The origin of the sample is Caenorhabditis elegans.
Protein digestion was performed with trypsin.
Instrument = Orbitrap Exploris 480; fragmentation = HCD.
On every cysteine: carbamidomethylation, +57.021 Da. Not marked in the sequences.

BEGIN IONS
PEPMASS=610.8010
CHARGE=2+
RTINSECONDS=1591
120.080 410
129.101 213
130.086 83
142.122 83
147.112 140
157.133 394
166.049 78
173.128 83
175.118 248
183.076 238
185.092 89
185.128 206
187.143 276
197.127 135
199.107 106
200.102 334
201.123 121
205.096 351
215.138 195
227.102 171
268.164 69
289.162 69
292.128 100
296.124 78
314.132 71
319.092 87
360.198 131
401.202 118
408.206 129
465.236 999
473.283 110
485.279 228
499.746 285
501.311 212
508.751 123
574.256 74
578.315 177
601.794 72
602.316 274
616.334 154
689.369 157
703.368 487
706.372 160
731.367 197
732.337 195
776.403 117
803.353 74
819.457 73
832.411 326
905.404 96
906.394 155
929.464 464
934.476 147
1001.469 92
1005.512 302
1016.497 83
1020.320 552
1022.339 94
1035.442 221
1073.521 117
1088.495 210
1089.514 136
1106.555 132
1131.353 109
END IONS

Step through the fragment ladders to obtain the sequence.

The 2+ precursor ion, m/z 610.8010, has neutral mass 1219.587 Da.

The y-ion series, read from the C-terminus, with a start of 19.018 (water plus a proton):
y1 175.118: +156.100 = R
y(n) 501.311: +326.193 = a gap that this step does not resolve
y(n) 616.334: +115.023 = D
y(n) 703.368: +87.034 = S
y(n) 832.411: +129.043 = E
y(n) 929.464: +97.053 = P
y(n) 1016.497: +87.033 = S
y(n) 1073.521: +57.024 = G
Step from the final y ion to the whole peptide (MH+): 147.07 = F

In the b series, reading runs from the N-terminus and begins at a proton (1.007):
b2 205.096: +204.089 = a mass that would fit F + G
b3 292.128: +87.032 = S

The steps fix FGSPESD[gap 326.193]R, where a mass stands for residues that they leave open.

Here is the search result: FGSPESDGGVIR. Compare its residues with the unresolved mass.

Gap 326.193 -> GGVI (326.195)
The whole peptide comes to 1219.583 Da, against 1219.587 measured.

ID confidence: very high, 99%
Fragment assignments:
| m/z | ion |
|---|---|
| 120.080 | imm(F) |
| 175.118 | y1 |
| 205.096 | b2 |
| 292.128 | b3 |
| 296.124 | internal SPE-H2O |
| 314.132 | internal SPE |
| 465.236 | y9++ |
| 499.746 | y10-H2O++ |
| 501.311 | y5 |
| 508.751 | y10++ |
| 601.794 | prec-H2O++ |
| 616.334 | y6 |
| 703.368 | y7 |
| 832.411 | y8 |
| 929.464 | y9 |
| 1016.497 | y10 |
| 1073.521 | y11 |